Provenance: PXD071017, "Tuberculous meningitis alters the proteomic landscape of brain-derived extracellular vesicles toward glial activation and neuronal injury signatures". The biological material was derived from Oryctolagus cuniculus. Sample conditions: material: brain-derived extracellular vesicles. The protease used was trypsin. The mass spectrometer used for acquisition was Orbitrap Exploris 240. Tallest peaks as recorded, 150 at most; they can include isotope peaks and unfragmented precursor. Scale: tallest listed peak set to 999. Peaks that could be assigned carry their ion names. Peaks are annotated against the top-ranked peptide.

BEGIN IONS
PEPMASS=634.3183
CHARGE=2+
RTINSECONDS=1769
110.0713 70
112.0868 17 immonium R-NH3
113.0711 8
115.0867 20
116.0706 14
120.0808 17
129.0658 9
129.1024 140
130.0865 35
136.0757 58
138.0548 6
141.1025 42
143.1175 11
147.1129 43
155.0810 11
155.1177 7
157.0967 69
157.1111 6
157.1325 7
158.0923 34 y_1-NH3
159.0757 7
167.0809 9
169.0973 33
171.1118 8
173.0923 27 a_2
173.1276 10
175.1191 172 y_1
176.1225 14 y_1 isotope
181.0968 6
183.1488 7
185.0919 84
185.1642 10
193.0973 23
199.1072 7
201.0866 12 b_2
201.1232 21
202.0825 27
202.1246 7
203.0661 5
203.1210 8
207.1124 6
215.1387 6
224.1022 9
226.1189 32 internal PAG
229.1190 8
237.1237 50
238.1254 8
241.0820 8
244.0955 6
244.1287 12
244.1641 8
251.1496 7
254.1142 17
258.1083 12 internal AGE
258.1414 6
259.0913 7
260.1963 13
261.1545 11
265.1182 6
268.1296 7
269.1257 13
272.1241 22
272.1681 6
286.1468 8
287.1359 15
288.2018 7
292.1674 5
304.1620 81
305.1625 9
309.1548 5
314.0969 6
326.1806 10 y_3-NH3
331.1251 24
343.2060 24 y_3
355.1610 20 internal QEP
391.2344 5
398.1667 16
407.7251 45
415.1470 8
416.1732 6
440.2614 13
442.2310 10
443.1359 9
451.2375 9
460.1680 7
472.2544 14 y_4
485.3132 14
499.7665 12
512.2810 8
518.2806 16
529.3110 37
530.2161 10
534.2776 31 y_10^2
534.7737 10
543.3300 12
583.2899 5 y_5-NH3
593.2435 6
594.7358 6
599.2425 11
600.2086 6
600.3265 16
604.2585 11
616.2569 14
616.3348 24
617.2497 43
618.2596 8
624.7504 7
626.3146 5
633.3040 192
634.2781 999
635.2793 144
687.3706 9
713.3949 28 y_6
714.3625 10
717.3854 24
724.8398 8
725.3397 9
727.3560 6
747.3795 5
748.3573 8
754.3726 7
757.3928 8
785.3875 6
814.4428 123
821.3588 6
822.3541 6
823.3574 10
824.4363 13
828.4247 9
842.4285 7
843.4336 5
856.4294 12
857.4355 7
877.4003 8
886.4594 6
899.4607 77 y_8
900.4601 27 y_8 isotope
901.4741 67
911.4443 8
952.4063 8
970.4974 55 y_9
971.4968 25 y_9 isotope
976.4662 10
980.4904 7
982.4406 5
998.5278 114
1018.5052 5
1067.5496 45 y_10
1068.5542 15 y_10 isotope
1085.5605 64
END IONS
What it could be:
#1 AEPAGELQEPAR, 0.99
Elemental formula: C53H86N16O20 | Calculated monoisotopic mass: 1266.6204 Da | Error: +1.3 ppm | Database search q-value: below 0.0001 | Protein match: Microtubule associated protein 1A (MAP1A, G1SNP7) | Protein positions: 1647-1658 | Taxon: Oryctolagus cuniculus | Neutral mass: 1266.622 Da | Stretches of unproven order: A1-E2, G5-E6, L7-Q8, P10-A11